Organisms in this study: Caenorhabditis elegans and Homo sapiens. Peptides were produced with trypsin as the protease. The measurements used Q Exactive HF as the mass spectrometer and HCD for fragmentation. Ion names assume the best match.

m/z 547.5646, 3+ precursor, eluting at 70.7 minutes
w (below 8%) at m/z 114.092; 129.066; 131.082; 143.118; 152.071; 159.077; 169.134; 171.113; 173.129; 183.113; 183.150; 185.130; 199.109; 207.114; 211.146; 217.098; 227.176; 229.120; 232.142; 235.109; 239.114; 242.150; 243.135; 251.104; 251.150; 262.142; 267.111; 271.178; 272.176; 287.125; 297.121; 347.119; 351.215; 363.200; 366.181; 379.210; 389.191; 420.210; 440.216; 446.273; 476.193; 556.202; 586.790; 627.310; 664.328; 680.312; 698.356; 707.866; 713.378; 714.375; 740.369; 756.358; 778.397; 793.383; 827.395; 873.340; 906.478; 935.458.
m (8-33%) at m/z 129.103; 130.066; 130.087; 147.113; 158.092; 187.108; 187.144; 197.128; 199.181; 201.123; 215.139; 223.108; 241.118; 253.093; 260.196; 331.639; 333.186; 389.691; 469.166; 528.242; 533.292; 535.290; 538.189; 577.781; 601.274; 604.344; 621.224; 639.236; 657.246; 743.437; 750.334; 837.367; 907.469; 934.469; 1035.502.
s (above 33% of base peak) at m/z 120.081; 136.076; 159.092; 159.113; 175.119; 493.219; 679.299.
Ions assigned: y1 at 175.119; y2 at 232.142; y3 at 333.186; y4 at 493.219; y5 at 679.299; y6 at 750.334; y7 at 837.367; b2 at 253.093; b4 at 469.166; b5 at 556.202; b6 at 657.246; y1-NH3 at 158.092; y4-NH3 at 476.193; y5-NH3^2 at 331.639; b5-H2O at 538.189; b6-H2O at 639.236; b8-H2O at 873.340; immonium F at 120.081; immonium W at 159.092
Best match: HDTDSTFSAWC(cam)TGR
Confidence: 99%
Calculated monoisotopic mass: 1639.6685 Da | Intensity explained: 36% | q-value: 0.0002 | Taxon: Caenorhabditis elegans | Order not fixed by the main ion series: H1-D2, T3-D4